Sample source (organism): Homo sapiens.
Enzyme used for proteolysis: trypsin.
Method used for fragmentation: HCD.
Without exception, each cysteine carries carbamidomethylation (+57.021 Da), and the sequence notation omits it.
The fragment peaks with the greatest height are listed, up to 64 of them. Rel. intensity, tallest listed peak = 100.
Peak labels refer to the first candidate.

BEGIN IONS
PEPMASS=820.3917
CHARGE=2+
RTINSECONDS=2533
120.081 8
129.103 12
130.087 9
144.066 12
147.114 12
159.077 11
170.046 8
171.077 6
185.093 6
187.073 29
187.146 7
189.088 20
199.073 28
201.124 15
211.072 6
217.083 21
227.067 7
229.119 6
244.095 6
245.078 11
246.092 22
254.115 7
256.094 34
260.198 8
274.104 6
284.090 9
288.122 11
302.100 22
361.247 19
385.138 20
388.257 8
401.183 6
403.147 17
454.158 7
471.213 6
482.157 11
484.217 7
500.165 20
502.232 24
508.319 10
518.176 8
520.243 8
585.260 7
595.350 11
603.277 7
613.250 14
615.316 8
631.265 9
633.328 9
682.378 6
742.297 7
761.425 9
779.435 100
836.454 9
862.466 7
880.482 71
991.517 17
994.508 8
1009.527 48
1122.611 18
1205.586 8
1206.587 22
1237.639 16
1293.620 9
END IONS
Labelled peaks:
  147.114 y1 +K
  260.198 y2 +I
  361.247 y3 +T
  508.319 y4 +F
  595.350 y5 +S
  682.378 y6 +S
  779.435 y7 +P
  880.482 y8 +T
  1009.527 y9 +E
  1122.611 y10 +L
  1237.639 y11 +N(deam)
  217.083 b2 +DT
  274.104 b3 +G
  403.147 b4 +E
  518.176 b5 +N(deam)
  631.265 b6 +L
  129.103 y1-H2O
  130.087 y1-NH3
  761.425 y7-H2O
  862.466 y8-H2O
  991.517 y9-H2O
  199.073 b2-H2O
  256.094 b3-H2O
  385.138 b4-H2O
  500.165 b5-H2O
  613.250 b6-H2O
  742.297 b7-H2O
  189.088 a2
  159.077 int TG
  185.093 int PS
  187.073 int GE
  201.124 int N(deam)L-CO
  227.067 int EN(deam)-H2O
  229.119 int N(deam)L
  245.078 int EN(deam)
  284.090 int GEN(deam)-H2O
  288.122 int TGE
  302.100 int GEN(deam)
  520.243 int PSSFT
  633.328 int PSSFTI
  120.081 immonium F
Putative peptide: DTGEN(deam)LETPSSFTIK
Confidence: 0.99
Molecular formula: C70H110N16O29 | Precursor error: +3.9 ppm | Explained intensity: 77% | Bond coverage: 13 of 14 | Source protein: Cadherin-5 (CDH5, P33151) | Position in protein: 126-140 | Taxon: Homo sapiens | Measured neutral mass: 1638.769 Da | Residues the ladder does not order: D1-T2